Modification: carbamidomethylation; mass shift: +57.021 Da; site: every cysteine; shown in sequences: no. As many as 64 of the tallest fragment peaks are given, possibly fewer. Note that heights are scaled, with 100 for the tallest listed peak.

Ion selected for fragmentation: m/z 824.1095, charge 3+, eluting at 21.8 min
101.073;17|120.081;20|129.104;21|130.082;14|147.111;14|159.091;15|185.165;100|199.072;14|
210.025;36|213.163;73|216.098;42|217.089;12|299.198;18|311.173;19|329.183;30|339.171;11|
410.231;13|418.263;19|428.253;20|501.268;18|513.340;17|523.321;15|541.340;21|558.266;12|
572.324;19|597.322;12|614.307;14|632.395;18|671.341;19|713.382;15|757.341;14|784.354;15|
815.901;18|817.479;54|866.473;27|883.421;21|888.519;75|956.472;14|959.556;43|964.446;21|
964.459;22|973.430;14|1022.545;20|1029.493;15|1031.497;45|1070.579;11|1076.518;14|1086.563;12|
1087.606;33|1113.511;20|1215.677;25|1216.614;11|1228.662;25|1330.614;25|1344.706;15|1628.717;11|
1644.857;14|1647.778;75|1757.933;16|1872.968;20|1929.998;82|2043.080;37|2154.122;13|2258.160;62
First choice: VLSQLGDLGDKEQQAAGQTLSALK
Assignment confidence: confident, 99%
Could also be: nothing close
Chemical formula: C105H180N30O38
Calculated monoisotopic mass: 2469.3075 Da
Matched intensity: 59%
Cleavages seen: 15 of 23
Precursor neutral mass: 2469.307 Da
Residues whose order the peaks leave open: V1-L2, S3-Q4, G9-K11, G17-Q18, T19-L20, S21-L23
Assignments:
m/z 101.073: Imm-Q
m/z 129.104: y1-H2O
m/z 147.111: y1
m/z 185.165: a2
m/z 213.163: b2
m/z 216.098: int. SQ
m/z 311.173: int. LSQ-H2O
m/z 329.183: int. LSQ
m/z 418.263: y4
m/z 428.253: b4
m/z 513.340: y5-H2O
m/z 523.321: b5-H2O
m/z 541.340: b5
m/z 632.395: y6
m/z 713.382: b7
m/z 817.479: y8
m/z 866.473: b9-NH3
m/z 888.519: y9
m/z 959.556: y10
m/z 1070.579: y11-NH3
m/z 1087.606: y11
m/z 1215.677: y12
m/z 1344.706: y13
m/z 1644.857: y16
m/z 1757.933: y17
m/z 1872.968: y18
m/z 1929.998: y19
m/z 2043.080: y20
m/z 2154.122: y21-NH3
m/z 2258.160: y22

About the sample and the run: Sample from Bacillus thuringiensis. Protease used: trypsin. Instrument: TripleTOF 6600.